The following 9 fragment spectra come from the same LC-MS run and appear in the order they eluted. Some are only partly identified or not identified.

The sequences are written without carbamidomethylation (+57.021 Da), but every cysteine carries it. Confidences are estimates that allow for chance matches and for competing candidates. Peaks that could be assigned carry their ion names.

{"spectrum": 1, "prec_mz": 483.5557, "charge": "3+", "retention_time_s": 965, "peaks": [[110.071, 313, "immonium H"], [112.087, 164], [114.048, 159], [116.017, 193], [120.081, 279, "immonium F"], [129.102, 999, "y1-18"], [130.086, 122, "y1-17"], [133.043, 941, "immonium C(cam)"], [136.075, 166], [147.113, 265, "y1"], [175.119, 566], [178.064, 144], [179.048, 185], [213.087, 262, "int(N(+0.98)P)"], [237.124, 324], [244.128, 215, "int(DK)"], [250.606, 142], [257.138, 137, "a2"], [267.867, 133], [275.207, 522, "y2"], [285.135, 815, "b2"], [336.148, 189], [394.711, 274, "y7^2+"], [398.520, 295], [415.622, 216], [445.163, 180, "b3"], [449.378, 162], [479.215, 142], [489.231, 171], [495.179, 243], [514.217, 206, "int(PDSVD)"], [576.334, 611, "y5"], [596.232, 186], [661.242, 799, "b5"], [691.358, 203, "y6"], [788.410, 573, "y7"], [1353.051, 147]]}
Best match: HFCTN(+0.98)PDSVDKK - high, 90%
Molecular formula: C61H93N17O22S
Calculated monoisotopic mass: 1447.6402 Da
Protein match: Ferroxidase HEPHL1 (HEPHL1, Q6MZM0)
Taxon: Homo sapiens

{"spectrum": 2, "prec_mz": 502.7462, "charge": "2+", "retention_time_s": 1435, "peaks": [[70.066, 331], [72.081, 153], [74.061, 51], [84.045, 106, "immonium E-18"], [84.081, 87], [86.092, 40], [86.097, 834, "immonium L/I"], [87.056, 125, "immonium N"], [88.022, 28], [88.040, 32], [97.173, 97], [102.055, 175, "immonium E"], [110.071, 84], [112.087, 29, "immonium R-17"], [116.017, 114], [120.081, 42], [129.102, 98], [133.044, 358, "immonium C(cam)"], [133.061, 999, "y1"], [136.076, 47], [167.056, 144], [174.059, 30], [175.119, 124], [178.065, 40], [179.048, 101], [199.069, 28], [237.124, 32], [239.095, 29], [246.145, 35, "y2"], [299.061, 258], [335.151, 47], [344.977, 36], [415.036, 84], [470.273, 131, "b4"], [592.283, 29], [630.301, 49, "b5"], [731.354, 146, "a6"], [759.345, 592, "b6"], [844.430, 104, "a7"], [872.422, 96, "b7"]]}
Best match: ARLECEIN - high, 95%
Molecular formula: C40H69N13O15S
Calculated monoisotopic mass: 1003.4757 Da
Peptide ends: one end was not made by the enzyme

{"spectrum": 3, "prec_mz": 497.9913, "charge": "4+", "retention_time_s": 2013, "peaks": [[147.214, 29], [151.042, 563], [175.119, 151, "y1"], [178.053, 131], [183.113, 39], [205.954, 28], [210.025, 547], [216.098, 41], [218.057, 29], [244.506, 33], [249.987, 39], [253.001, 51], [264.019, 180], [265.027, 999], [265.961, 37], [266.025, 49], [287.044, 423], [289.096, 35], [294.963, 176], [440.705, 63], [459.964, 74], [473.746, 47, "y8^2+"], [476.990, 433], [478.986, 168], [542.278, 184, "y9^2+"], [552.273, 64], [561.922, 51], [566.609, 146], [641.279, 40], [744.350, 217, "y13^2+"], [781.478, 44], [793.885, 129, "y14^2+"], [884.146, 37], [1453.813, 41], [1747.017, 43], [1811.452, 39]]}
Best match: LCQVTSTDHGRTWSSPR with an M+1 precursor - high, 90%
Molecular formula: C82H130N28O28S
Calculated monoisotopic mass: 1986.9330 Da
Protein match: Sialidase-2 (NEU2, Q9Y3R4)
Taxon: Homo sapiens

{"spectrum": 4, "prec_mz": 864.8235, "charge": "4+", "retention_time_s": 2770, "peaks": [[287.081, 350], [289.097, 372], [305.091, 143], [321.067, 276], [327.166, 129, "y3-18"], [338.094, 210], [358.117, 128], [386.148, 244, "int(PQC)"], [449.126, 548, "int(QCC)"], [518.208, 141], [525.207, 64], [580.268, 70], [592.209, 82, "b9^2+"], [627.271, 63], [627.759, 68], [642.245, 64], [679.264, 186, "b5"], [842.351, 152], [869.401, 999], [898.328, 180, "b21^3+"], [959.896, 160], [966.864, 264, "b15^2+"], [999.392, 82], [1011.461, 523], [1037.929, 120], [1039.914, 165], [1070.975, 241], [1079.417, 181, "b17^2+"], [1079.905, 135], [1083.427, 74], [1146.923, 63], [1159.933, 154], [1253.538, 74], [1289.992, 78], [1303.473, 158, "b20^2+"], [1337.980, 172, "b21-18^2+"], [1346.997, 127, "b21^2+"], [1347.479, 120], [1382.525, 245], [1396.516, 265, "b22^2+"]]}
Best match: TTCCRPSCCVSSCCRPQCCQSVCCQPT - high, 90%
Molecular formula: C126H210N46O48S10
Calculated monoisotopic mass: 3455.2613 Da
Peptide ends: one end was not made by the enzyme

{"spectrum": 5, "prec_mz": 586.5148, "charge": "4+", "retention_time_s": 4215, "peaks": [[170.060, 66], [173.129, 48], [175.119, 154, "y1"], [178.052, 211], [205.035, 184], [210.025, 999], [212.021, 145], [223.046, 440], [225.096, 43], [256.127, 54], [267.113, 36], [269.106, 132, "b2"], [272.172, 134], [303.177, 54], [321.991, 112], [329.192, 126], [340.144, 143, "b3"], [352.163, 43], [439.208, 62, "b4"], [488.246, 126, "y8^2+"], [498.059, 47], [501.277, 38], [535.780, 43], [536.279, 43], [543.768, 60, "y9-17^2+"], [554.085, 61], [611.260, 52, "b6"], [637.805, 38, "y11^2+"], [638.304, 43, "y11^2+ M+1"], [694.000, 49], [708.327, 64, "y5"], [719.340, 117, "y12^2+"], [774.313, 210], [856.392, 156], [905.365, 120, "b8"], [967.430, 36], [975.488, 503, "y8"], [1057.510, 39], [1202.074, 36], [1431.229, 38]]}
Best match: MHAVN(+0.98)GYMYGNQPGLNMCKR with an M+1 precursor - high, 90%
Molecular formula: C98H152N30O29S4
Calculated monoisotopic mass: 2341.0224 Da
Protein match: Ferroxidase HEPHL1 (HEPHL1, Q6MZM0)
Taxon: Homo sapiens

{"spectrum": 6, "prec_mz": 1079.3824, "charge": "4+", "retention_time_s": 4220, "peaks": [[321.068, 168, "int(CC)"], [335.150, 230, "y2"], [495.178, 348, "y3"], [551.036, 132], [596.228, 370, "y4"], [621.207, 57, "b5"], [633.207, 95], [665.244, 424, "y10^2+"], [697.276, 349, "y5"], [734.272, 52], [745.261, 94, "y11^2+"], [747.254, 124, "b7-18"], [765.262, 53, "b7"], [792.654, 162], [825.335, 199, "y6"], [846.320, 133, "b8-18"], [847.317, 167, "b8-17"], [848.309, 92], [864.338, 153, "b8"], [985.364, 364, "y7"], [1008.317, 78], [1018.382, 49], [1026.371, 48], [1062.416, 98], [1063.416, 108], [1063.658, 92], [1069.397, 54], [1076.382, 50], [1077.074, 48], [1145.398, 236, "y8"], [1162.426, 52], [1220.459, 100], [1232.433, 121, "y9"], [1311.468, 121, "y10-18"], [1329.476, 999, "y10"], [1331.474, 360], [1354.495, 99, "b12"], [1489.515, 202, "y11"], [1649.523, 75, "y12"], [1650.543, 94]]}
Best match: VNSCCGSVCSDQGCGQDLCQETCCCPSCCQTTCCR with an M+3 precursor - high, 85%
Molecular formula: C154H251N55O66S12
Calculated monoisotopic mass: 4310.4624 Da
Protein match: Keratin-associated protein 4-8 (KRTAP4-8, Q9BYQ9)
Taxon: Homo sapiens

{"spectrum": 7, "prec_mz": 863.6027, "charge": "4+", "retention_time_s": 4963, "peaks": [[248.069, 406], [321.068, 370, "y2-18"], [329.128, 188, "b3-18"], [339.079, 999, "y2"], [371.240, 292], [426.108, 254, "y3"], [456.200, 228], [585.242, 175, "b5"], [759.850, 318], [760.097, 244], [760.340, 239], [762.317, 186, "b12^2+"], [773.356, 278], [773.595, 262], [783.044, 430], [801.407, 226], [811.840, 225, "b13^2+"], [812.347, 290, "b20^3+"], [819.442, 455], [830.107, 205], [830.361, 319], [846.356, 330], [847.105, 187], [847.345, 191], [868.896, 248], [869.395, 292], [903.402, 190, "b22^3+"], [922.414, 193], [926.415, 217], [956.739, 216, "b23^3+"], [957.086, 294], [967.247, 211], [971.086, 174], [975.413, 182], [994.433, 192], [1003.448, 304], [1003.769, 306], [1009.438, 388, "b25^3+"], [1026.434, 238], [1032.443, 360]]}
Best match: VSCHTTCYRPTCVISTCPR(+0.98)PLCCASSCC - very low, 20%; or VSCHTTCYRPTCVISTCPRPLCCASSCC with an M+1 precursor - very low, 5%

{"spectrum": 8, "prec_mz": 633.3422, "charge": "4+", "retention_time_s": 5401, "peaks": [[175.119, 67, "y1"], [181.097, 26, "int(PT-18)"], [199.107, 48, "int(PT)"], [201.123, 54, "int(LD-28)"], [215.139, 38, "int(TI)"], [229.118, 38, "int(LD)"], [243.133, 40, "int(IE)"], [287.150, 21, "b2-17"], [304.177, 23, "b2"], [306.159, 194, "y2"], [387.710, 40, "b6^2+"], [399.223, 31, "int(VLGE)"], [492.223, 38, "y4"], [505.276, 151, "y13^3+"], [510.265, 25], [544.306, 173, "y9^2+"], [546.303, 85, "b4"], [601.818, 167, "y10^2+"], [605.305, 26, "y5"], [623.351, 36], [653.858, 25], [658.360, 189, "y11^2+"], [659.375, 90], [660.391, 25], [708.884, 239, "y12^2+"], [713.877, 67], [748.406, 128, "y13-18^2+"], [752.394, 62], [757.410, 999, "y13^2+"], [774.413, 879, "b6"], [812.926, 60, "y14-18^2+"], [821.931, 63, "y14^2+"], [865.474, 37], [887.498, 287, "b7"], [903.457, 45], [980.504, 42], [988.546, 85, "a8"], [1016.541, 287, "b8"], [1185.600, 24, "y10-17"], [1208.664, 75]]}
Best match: FRIELDIEPTIDLNRVLGEMR with an M+1 precursor - very high, 99%
Molecular formula: C111H185N31O34S
Calculated monoisotopic mass: 2528.3421 Da
Protein match: Keratin, type I cuticular Ha7 (KRT37, O76014)
Taxon: Homo sapiens

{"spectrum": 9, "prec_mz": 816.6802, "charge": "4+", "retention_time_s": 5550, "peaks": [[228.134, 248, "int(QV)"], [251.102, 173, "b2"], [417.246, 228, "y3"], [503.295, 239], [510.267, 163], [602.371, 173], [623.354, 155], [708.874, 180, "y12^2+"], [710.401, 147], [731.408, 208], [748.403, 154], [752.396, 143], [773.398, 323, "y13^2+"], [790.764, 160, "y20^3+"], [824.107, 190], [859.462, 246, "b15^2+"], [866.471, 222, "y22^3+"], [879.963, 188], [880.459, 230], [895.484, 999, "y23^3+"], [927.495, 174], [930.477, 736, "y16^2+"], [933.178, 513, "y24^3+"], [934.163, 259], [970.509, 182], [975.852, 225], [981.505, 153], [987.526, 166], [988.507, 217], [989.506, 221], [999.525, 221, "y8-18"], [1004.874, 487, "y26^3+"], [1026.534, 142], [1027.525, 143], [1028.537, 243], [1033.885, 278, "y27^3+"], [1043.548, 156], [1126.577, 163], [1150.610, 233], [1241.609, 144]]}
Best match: YSSQLSQVQRLITNVESQLAEIRSDLER with an M+1 precursor - moderate, 80%

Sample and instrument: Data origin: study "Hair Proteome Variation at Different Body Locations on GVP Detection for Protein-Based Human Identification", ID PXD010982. Derived from Homo sapiens. The study examines how the hair proteome varies between body locations (head, arm, pubic) and whether this affects detection of genetically variant peptides used for protein-based human identification. Single one-inch hairs from three individuals, four replicate hairs per body location, were analysed by bottom-up proteomics, including one replicate set prepared by protein/DNA co-extraction. Sample details: material: hair. For digestion, trypsin was used. Measured on Q Exactive (HCD).